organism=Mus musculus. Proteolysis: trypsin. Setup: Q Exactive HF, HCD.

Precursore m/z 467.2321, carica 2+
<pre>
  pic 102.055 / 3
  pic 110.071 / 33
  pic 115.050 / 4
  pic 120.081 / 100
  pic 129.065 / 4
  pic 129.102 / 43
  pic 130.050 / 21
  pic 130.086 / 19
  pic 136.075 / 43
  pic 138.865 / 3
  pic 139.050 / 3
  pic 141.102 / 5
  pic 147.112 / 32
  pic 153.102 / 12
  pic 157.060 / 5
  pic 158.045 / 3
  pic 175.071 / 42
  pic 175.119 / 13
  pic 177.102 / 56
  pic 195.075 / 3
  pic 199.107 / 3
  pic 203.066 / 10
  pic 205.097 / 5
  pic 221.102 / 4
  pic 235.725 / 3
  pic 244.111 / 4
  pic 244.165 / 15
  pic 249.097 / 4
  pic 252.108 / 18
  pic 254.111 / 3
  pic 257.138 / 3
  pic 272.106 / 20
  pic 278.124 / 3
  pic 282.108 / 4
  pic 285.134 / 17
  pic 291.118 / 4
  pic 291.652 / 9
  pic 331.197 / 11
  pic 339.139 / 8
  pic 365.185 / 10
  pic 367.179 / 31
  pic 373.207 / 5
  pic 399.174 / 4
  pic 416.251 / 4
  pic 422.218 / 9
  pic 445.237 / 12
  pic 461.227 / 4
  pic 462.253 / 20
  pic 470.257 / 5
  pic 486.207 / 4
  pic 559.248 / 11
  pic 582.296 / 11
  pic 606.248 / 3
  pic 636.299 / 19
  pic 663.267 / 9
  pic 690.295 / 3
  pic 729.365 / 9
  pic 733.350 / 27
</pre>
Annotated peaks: 110.071 is Imm-H; 120.081 is Imm-F; 129.102 is y1-18; 130.086 is y1-17; 147.112 is y1; 177.102 is a2; 205.097 is b2; 244.165 is y2; 252.108 is HN internal; 257.138 is FH-28 internal; 285.134 is FH internal; 291.652 is y5^2; 331.197 is y3; 339.139 is HNS internal; 365.185 is y6^2; 399.174 is FHN internal; 445.237 is y4; 486.207 is FHNS internal; 582.296 is y5; 690.295 is b6; 729.365 is y6
Suggested sequence: GFFHNSPK
Estimated confidence: 99%
Could also be: -
Monoisotopic mass: 932.4505 Da | Precursor error: -0.9 ppm | Explained intensity: 53% | Protein's organism: Mus musculus | Order not fixed by the main ion series: G1-F2